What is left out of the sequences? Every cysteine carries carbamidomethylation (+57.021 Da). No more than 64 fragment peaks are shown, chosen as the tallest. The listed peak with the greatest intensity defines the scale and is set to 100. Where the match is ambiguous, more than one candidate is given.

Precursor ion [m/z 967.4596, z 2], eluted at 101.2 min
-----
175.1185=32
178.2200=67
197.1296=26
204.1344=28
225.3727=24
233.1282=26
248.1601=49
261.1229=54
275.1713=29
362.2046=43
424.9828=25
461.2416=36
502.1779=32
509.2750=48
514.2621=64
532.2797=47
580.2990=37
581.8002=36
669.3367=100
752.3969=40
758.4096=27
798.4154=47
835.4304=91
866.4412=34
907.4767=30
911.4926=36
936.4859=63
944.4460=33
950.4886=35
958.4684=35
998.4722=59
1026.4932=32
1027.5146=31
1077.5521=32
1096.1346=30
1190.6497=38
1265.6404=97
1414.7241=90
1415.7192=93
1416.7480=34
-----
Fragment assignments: 248.1601 (y2+) | 362.2046 (y3+) | 509.2750 (y4+) | 580.2990 (y5+) | 798.4154 (y7+) | 911.4926 (y8+) | 1414.7241 (y12+) | 758.4096 (y13++) | 866.4412 (y15++) | 502.1779 (b5-H2O+) | 958.4684 (prec-H2O++) | 1415.7192 (y12+ isotope)
Peptide call: SDSETPYKDIFAAFNTK
Conf.: secure, 99%
Mods: none; Formula: C87H128N20O30; Error: -3.0 ppm; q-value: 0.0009; Order not fixed by the main ion series: S1-D2, S3-E4, P6-D9, F11-A12, T16-K17

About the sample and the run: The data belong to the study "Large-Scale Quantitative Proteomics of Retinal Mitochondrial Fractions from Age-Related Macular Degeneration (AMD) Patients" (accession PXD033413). The sample was sourced from Homo sapiens. Experimental condition: material: retinal pigment epithelium, organelle-enriched fraction; clinical group: early AMD (Minnesota Grading System stage 2). Protein digestion was performed with trypsin. The instrument in this experiment was Orbitrap Fusion Lumos.